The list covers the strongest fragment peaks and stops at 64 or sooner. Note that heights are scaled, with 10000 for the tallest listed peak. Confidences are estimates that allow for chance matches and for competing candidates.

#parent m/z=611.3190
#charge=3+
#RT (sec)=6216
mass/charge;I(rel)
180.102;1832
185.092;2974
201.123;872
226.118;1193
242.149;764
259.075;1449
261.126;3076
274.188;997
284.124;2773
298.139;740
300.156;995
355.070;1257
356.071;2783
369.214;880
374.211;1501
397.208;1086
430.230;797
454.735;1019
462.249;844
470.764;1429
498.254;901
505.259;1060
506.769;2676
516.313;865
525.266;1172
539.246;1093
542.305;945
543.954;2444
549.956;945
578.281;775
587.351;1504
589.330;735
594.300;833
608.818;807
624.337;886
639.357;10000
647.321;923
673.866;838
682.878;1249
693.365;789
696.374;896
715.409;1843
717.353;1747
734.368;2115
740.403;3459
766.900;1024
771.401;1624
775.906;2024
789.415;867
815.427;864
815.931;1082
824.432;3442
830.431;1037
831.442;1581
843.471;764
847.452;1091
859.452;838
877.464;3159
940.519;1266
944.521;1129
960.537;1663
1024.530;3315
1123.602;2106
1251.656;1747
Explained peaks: 274.188 is y2, 542.305 is y6, 639.357 is y7, 740.403 is y8, 877.464 is y9, 1024.530 is y10, 1123.602 is y11, 1251.656 is y12, 682.878 is y13^2+, 775.906 is y15^2+, 824.432 is y16^2+, 549.956 is y16^3+, 185.092 is b2, 859.452 is y9-H2O, 430.230 is y9-H2O^2+, 673.866 is y13-H2O^2+, 766.900 is y15-H2O^2+, 815.427 is y16-H2O^2+, 242.149 is IQ internal, 284.124 is PGE internal, 300.156 is GEI internal, 397.208 is PGEI internal, 525.266 is PGEIQ internal, 624.337 is PGEIQV internal, 815.931 is y16-H2O^2+ iso1
Interpretation: PSPGEIQVFHTPGGPGVR
Estimated confidence: 99%
Next best: none found
Modifications: none | Formula: C82H126N24O24 | Theoretical neutral mass: 1830.9377 Da | Precursor mass error: -1.4 ppm | Share of listed intensity explained: 49% | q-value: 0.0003 | Observed mass: 1830.935 Da | Order not shown by the fragments: P1-S2, G4-E5, G13-G16, V17-R18

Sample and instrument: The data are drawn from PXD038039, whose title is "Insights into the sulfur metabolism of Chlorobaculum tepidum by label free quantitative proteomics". The biological source of the sample is Chlorobaculum tepidum TLS. The protease used was trypsin. Acquired with HCD fragmentation.